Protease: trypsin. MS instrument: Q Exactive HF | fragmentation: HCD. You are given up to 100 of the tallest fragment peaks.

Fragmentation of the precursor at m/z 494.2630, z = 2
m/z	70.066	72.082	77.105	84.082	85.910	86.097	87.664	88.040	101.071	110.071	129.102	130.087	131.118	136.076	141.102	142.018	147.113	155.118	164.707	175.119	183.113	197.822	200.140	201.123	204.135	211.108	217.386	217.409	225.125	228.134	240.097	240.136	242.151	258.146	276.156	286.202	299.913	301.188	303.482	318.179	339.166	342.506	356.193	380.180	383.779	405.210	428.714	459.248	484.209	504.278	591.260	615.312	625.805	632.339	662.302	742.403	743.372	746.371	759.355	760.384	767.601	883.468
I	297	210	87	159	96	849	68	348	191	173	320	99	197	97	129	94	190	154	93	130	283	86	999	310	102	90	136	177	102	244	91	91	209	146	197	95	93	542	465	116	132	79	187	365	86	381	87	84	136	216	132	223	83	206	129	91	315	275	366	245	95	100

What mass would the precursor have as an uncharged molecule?
Multiplying (m/z − 1.00728) by 2 gives a neutral mass of 986.511 Da.

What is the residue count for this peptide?
9 residues long.

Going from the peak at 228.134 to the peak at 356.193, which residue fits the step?
Between the peaks lies a gap of 128.059, matching glutamine (Q), for which the residue mass is 128.059.

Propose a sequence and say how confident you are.
NLQQVSNGK (99%)

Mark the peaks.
[(200.14, "a2"), (86.10, "imm(L/I)"), (405.21, "y4"), (129.10, "y1-H2O"), (743.37, "y7-NH3"), (228.13, "b2"), (615.31, "y6-NH3"), (504.28, "y5"), (72.08, "imm(V)"), (632.34, "y6"), (101.07, "imm(Q)"), (147.11, "y1"), (356.19, "b3"), (84.08, "imm(K-NH3)"), (339.17, "b3-NH3"), (318.18, "y3"), (204.14, "y2"), (130.09, "y1-NH3"), (211.11, "b2-NH3")]

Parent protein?
Ensconsin, isoform F (ens, A8JNK1), residues 1147 to 1155; number of other genes with the same peptide: 1.

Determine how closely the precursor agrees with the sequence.
The calculated value is m/z 494.2645, and the resulting error is -3.1 ppm.

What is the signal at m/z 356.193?
Identity of m/z 356.193: b3 - the first 3 residues (NLQ), charge 1+.

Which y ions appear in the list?
y1, y2, y3, y4, y5 and y6.